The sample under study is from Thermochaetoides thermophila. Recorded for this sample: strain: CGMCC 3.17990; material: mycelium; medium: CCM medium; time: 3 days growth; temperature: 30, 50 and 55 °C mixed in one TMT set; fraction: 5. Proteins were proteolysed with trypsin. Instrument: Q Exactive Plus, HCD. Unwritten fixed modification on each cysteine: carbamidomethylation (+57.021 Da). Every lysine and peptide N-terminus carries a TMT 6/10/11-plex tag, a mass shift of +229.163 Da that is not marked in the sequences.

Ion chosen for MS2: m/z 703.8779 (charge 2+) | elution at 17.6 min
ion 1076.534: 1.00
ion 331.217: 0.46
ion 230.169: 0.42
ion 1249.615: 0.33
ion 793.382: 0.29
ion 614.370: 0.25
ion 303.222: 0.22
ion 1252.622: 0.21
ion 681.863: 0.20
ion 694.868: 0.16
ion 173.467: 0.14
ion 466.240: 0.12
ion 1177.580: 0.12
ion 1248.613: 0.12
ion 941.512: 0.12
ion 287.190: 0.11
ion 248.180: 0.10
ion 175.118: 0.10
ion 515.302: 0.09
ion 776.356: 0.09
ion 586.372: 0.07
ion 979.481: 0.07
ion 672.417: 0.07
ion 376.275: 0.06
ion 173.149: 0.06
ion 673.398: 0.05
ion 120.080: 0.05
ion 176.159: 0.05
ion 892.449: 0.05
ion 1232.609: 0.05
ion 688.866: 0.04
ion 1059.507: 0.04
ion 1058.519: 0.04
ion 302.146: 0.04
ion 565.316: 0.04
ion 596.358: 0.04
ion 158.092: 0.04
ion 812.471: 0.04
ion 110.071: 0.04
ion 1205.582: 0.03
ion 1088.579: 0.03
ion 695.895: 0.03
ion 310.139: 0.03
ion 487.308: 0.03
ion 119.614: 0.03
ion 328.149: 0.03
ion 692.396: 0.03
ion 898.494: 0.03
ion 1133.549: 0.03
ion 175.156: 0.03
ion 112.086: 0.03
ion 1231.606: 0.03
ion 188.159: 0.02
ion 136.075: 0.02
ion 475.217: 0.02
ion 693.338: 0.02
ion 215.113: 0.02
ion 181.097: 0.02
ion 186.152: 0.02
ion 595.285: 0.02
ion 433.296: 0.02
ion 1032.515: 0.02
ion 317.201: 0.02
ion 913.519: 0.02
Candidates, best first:
  TPSVPTEFSGR | very strong
Molecular formula: C59[13C]4H100N15[15N]O20; Precursor mass error: +0.6 ppm; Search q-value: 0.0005; Protein match: Peptide hydrolase (CTHT_0000910, G0RYX4); Residues: 377-387; Taxon: Chaetomium thermophilum; Observed mass: 1405.741 Da; Order not fixed by the main ion series: P5-T6, S9-G10
Fragment matches: immonium R-NH3 (112.086), immonium F (120.080), y(1)-NH3 (158.092), y(1) (175.118), y(2)-NH3 (215.113), intact tag (230.169), y(3)-NH3 (302.146), a(1) (303.222), int. PTE-H2O (310.139), int. PTE (328.149), b(1) (331.217), y(4) (466.240), int. PTEF (475.217), a(3) (487.308), b(3) (515.302), a(4) (586.372), y(5) (595.285), b(4)-H2O (596.358), b(4) (614.370), parent-H2O^2 (694.868), y(7)-NH3 (776.356), y(7) (793.382), b(6) (812.471), y(8) (892.449), a(7) (913.519), b(7) (941.512), y(9) (979.481), y(10)-H2O (1058.519), y(10)-NH3 (1059.507), y(10) (1076.534), b(8) (1088.579)